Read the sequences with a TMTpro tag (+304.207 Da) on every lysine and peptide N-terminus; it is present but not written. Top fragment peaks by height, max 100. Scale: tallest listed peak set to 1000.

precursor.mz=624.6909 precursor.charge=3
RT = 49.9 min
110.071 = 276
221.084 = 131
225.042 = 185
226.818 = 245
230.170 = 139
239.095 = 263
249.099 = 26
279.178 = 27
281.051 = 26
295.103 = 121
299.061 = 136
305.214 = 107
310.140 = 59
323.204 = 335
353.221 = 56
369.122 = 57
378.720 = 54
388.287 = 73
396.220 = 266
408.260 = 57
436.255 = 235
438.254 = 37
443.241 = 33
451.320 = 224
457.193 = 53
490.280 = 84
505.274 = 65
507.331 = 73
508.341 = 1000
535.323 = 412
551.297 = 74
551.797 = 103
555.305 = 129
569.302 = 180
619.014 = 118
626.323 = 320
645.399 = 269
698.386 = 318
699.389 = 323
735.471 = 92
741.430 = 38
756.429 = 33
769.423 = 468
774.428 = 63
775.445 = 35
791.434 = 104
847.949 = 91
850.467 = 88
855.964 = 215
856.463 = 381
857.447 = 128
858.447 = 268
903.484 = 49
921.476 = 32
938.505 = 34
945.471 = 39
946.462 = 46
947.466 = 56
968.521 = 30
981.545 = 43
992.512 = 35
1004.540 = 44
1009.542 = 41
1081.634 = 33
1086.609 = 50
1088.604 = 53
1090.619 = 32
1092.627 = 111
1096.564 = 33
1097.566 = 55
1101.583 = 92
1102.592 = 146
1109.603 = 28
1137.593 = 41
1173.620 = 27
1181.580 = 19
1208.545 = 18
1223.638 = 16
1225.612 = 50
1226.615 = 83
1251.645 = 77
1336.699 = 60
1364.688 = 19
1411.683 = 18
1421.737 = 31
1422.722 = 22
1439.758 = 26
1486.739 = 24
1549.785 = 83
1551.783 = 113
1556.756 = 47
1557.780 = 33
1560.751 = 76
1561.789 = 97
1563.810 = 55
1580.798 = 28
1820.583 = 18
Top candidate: RQSDFAQNLGK, 0.99
PTMs: only the fixed ones
Calculated mass: 1871.0510 Da
Mass error: -0.1 ppm
Share of listed intensity explained: 27%
Protein's organism: Bdellovibrio bacteriovorus
Measured neutral mass: 1871.051 Da
Residues the ladder does not order: R1-D4
Fragment ions:
y1 451.32
y2 508.34
y4 735.47
y7 1081.63
b4 791.43
b4++ 396.22
b5 938.51
b6 1009.54
b6++ 505.27
b7 1137.59
b7++ 569.30
b8 1251.65
b8++ 626.32
b10 1421.74
b5-NH3 921.48
b6-NH3 992.51
a6 981.55
a7 1109.60
a8 1223.64
p-NH3+++ 619.01
tag ion 305.21

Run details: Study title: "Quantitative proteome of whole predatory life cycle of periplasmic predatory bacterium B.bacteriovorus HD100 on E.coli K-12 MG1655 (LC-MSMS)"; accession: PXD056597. Taxonomy: Bdellovibrio bacteriovorus HD100. Experimental condition: strain: HD100 and K-12 MG1655; material: cell pellet; genotype: wild type; medium: Ca/HEPES buffer. Digestion: trypsin. Data were collected on Orbitrap Fusion Lumos.